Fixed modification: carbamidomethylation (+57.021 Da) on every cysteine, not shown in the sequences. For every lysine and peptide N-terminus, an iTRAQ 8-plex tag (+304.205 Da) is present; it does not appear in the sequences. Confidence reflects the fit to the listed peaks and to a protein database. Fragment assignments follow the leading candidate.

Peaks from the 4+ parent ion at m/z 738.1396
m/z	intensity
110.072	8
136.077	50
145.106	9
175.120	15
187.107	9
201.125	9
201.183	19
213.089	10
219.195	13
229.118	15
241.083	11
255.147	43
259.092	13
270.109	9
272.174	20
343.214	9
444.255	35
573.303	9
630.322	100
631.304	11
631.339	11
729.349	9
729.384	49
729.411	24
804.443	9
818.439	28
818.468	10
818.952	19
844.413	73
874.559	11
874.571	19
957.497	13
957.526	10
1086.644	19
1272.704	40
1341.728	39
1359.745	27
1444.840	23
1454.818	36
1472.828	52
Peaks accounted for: 110.072 [Imm-H], 136.077 [Imm-Y], 175.120 [y1], 201.125 [internal SL], 213.089 [internal PD], 229.118 [internal VE], 241.083 [internal EE-H2O], 255.147 [y2-NH3], 259.092 [internal EE], 272.174 [y2], 343.214 [y3], 444.255 [y4], 573.303 [y5], 630.322 [y6], 729.384 [y7], 818.439 [b9++], 844.413 [y8], 874.571 [b2], 957.497 [y9], 1086.644 [b4], 1272.704 [b6], 1341.728 [b7-H2O], 1359.745 [b7], 1444.840 [a8], 1454.818 [b8-H2O], 1472.828 [b8]
Suggested sequence: KHPDADSLYVEEIDVGETAPR (99%)
Calculated monoisotopic mass: 2948.5341 Da
Precursor mass error: -1.6 ppm
Cleavages seen: 15 of 20
Protein: tRNA-binding domain-containing protein (AIMP1, A0ABI7ZJ97)
Species: Felis catus
Precursor neutral mass: 2948.529 Da

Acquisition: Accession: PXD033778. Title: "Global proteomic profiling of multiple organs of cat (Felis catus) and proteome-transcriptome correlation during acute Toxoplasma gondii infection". Derived from Felis catus. The sample: time: 7 days post-infection. Proteins were proteolysed with trypsin. Measured on TripleTOF 5600.